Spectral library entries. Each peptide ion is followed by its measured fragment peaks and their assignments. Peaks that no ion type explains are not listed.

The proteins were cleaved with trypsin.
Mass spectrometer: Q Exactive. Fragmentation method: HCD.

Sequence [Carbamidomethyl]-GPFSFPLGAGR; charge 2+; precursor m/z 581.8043
"570.34","1000" <y6>
"120.08","450" <immonium F>
"804.43","443" <y8>
"717.40","273" <y7>
"951.50","199" <y9>
"86.10","150" <immonium L/I>
"184.11","136" <a2>
"428.19","122" <b4-H2O>
"212.10","117" <b2>
"314.15","100" <internal PFS-H2O>
"446.20","85" <b4>
"217.13","78" <internal PF-CO>
"360.20","75" <y4>
"524.78","64" <y10^2>
"359.17","58" <b3>
"232.14","57" <y2>
"175.12","51" <y1>
"473.28","44" <y5>
"331.18","43" <a3>
"286.15","38" <y3-NH3>
"245.13","36" <internal PF>
"553.31","31" <y6-NH3>
"332.16","29" <internal PFS>
"418.21","26" <a4>
"303.18","15" <y3>
"158.09","15" <y1-NH3>
"285.67","14" <y6^2>
"786.42","14" <y8-H2O>
"575.26","14" <b5-H2O>
"87.06","11" <a1>
Confidence in the match: 90%